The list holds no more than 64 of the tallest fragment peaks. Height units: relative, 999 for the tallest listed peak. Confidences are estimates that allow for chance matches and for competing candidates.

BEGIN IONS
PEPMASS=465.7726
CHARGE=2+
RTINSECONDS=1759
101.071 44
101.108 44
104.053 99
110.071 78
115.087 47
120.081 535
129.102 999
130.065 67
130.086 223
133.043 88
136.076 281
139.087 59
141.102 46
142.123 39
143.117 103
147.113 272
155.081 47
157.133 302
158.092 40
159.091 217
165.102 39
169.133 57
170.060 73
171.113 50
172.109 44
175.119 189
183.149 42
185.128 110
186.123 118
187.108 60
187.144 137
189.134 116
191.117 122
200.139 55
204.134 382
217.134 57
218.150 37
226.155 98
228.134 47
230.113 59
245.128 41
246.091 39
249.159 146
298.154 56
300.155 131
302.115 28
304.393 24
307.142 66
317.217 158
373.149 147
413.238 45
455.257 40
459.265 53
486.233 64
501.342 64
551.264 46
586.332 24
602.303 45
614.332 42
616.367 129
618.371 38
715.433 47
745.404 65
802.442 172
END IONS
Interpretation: KWDALLGK
Probability: 0.99
Modified residues: none; Chemical formula: C44H71N11O11; Theoretical neutral mass: 929.5335 Da; Mass error: -3.0 ppm; Matched intensity: 46%; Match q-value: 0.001; Precursor neutral mass: 929.531 Da
Peaks accounted for:
  147.113 y(1)
  204.134 y(2)
  317.217 y(3)
  501.342 y(5)
  616.367 y(6)
  802.442 y(7)
  614.332 b(5)
  129.102 y(1)-18
  130.086 y(1)-17
  186.123 y(2)-18
  187.108 y(2)-17
  298.154 b(2)-17
  101.108 a(1)
  586.332 a(5)
  300.155 internal DAL
  373.149 internal WDA
  413.238 internal DALL
  486.233 internal WDAL
  159.091 imm. W

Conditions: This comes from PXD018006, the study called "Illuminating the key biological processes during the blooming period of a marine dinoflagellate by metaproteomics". Organism: Prorocentrum donghaiense. Experimental condition: material: cells (field phytoplankton); setting: coastal sea, dinoflagellate bloom area; extract: tryptic peptides, high-pH reversed-phase fraction. The protein sample was treated with trypsin for digestion. Acquired on Q Exactive HF with HCD.